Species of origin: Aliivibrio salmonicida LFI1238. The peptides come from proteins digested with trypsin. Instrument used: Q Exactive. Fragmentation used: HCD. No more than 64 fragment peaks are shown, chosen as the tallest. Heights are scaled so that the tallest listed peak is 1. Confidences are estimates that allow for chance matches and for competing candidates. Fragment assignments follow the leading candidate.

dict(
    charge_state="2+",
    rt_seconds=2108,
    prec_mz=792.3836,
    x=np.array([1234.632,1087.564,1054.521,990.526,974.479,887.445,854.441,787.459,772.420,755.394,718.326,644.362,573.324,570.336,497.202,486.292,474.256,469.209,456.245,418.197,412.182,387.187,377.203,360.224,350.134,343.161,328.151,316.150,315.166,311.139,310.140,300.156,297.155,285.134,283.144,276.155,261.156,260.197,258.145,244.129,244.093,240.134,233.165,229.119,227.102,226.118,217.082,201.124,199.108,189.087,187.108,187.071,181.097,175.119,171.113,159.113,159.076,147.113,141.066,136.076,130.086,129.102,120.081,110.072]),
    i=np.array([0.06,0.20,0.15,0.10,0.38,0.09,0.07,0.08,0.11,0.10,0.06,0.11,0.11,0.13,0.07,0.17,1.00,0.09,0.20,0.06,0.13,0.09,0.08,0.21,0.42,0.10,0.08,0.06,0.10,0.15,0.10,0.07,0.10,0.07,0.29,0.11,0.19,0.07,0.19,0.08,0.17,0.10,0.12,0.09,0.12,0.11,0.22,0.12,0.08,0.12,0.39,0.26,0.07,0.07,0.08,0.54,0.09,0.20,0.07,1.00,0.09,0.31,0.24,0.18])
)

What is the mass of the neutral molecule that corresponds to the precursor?
Applying (m/z − 1.00728) × 2 yields 1582.753 Da.

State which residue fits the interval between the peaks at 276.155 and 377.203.
Difference 101.048, in line with threonine (T) (residue mass 101.048).

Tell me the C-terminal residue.
Residue: lysine (K).

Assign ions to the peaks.
* 147.113 = y1+ +K
* 276.155 = y2+ +E
* 377.203 = y3+ +T
* 474.256 = y4+ +P
* 644.362 = y6+ +GL
* 772.420 = y7+ +Q
* 887.445 = y8+ +D
* 974.479 = y9+ +S
* 1087.564 = y10+ +L
* 1234.632 = y11+ +F
* 187.071 = b2+ +GE
* 350.134 = b3+ +Y
* 497.202 = b4+ +F
* 129.102 = y1-H2O+
* 130.086 = y1-NH3+
* 258.145 = y2-H2O+
* 456.245 = y4-H2O+
* 755.394 = y7-NH3+
* 159.076 = a2+
* 469.209 = a4+
* 171.113 = internal GL
* 181.097 = internal PT-H2O
* 199.108 = internal PT
* 201.124 = internal LS
* 244.093 = internal DQ
* 283.144 = internal YF-CO
* 310.140 = internal PTE-H2O
* 311.139 = internal YF
* 316.150 = internal LSD
* 328.151 = internal PTE
* 120.081 = imm. F
* 136.076 = imm. Y

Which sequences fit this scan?
GEYFLSDQGLPTEK, probability 99%

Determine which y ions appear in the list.
y1, y2, y3, y4, y6, y7, y8, y9, y10 and y11.

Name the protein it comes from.
Protein YciN (VSAL_I1162, B6EJI4), residues 46 to 59.

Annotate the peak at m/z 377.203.
m/z 377.203 corresponds to y3+, i.e. the last 3 residues (TEK), charge 1+.